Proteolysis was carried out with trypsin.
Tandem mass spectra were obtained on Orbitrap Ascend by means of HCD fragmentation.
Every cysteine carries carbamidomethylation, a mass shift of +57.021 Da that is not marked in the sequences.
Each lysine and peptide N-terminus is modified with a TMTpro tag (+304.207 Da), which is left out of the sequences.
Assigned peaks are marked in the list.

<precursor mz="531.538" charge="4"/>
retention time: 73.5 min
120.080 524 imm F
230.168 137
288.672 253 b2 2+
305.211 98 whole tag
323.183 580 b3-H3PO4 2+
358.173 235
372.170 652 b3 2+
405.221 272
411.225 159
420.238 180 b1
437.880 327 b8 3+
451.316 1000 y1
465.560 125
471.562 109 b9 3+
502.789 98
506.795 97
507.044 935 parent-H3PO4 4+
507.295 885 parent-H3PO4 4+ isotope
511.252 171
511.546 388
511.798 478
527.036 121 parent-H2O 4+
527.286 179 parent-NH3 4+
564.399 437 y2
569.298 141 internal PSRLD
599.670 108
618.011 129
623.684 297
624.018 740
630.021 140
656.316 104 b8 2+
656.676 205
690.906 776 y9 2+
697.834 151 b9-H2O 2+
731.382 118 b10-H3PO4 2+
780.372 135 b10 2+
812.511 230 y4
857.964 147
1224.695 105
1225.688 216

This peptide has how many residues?
A total of 12 residues.

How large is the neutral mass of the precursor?
It is 2122.123 Da, since (m/z − 1.00728) × 4 gives that value.

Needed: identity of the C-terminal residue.
K, that is, lysine.

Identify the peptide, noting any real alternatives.
DRS[Phospho]PSRLDTFLK 0.99